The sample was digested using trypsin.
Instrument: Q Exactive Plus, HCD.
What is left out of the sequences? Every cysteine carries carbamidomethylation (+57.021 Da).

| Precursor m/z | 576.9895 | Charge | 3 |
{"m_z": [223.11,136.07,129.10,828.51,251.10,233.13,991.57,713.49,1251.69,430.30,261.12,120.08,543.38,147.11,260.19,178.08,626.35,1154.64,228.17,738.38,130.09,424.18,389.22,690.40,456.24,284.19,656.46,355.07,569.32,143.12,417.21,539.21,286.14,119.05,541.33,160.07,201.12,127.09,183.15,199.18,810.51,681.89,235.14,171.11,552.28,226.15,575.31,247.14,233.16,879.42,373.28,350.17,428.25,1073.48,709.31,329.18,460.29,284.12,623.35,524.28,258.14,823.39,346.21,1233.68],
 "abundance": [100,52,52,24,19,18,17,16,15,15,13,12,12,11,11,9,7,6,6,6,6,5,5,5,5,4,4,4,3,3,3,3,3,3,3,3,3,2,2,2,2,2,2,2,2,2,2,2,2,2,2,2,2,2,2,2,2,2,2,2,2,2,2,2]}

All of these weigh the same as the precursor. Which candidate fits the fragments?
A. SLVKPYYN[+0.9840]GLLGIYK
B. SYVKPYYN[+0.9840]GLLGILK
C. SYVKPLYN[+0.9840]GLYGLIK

B, namely SYVKPYYN[+0.9840]GLLGILK. Match counts for b and y ions: 2 for A, 18 for B and 11 for C.

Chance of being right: 99%
Peak labels: {"147.11": "y1+", "260.19": "y2+", "373.28": "y3+", "430.30": "y4+", "543.38": "y5+", "656.46": "y6+", "713.49": "y7+", "828.51": "y8+", "991.57": "y9+", "1154.64": "y10+", "1251.69": "y11+", "626.35": "y11++", "690.40": "y12++", "251.10": "b2+", "350.17": "b3+", "575.31": "b5+", "738.38": "b6+", "1073.48": "b9+", "129.10": "y1-H2O+", "130.09": "y1-NH3+", "681.89": "y12-NH3++", "223.11": "a2+", "143.12": "int(GL-CO)", "171.11": "int(GL)", "226.15": "int(KP)", "228.17": "int(VK)", "233.13": "int(PY-CO)", "261.12": "int(PY)", "284.19": "int(GLL)", "286.14": "int(N[+0.9840]GL)", "389.22": "int(KPY)", "424.18": "int(PYY)", "539.21": "int(PYYN[+0.9840])", "552.28": "int(KPYY)", "136.07": "immonium Y"}